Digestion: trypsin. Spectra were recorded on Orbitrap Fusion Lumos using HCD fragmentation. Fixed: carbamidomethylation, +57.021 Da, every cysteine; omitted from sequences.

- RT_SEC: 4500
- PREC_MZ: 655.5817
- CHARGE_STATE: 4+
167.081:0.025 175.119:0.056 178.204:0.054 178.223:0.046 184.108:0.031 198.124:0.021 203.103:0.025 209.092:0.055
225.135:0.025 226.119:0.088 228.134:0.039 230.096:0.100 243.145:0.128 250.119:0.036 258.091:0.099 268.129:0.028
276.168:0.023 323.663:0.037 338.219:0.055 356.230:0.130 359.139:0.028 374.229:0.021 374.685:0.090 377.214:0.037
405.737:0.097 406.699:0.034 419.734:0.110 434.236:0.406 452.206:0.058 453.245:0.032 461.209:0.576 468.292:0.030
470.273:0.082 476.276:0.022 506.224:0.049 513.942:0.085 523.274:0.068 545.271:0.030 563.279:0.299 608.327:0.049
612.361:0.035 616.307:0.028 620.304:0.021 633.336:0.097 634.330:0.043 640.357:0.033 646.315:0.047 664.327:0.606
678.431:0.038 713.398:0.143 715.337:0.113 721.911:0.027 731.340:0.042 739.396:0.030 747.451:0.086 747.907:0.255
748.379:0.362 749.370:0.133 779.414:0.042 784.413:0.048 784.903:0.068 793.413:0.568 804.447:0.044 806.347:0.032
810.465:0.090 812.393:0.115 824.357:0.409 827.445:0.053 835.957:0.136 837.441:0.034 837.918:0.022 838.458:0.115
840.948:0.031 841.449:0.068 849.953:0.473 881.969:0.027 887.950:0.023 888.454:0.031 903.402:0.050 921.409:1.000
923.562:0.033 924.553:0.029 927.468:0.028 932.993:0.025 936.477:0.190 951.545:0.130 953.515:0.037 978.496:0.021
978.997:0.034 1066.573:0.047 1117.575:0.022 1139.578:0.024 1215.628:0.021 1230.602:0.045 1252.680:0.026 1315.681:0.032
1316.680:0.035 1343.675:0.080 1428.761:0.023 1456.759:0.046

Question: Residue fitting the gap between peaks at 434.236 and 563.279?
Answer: It works out to 129.043, which fits glutamate (E) (residue mass 129.043).

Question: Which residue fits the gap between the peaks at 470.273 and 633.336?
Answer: Observed 163.063, residue mass 163.063, matched to tyrosine (Y).

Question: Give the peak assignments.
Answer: 921.409 is y8; 664.327 is y6; 461.209 is y8++; 793.413 is b13++; 849.953 is b14++; 824.357 is y7; 434.236 is y4; 563.279 is y5; 936.477 is y16++; 713.398 is b12++; 356.230 is b3; 243.145 is b2; 230.096 is int. PC-CO; 258.091 is int. PC; 633.336 is b5; 374.685 is b6++; 226.119 is b2-NH3; 470.273 is b4; 784.903 is b13-NH3++; 841.449 is b14-NH3++; 452.206 is y8-H2O++; 175.119 is y1; 338.219 is b3-H2O; 903.402 is y8-H2O; 608.327 is b10++; 506.224 is int. LNYD; 784.413 is b13-H2O++; 646.315 is y6-H2O; 731.340 is b6-NH3; 228.134 is int. LN; 678.431 is int. PTIRPI; 377.214 is y3; 323.663 is y6-H2O++; 978.997 is b16++ isotope; 453.245 is b4-NH3; 806.347 is y7-H2O; 840.948 is b14-H2O++; 888.454 is y15++ isotope; 468.292 is int. PTIR; 545.271 is y5-H2O; 927.468 is y16-H2O++; 359.139 is int. PCT; 616.307 is b5-NH3; 203.103 is int. TT; 225.135 is b2-H2O; 276.168 is y2; 887.950 is y15++; 978.496 is b16++

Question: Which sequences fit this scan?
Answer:
1. NKLNYDPTIRPICLPCTEGTTR - firm

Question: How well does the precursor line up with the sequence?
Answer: The theoretical m/z is 655.5809, which gives an error of +1.2 ppm.

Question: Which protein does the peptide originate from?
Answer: Complement C2 (C2, F6YJW2), residues 1085 to 1106; it is shared, with other genes numbering 1.

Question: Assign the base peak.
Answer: Assignment for m/z 921.409: y8, i.e. the last 8 residues (PCTEGTTR), charge 1+.

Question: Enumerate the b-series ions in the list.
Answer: b2, b3, b4, b5, b6, b10, b12, b13, b14 and b16.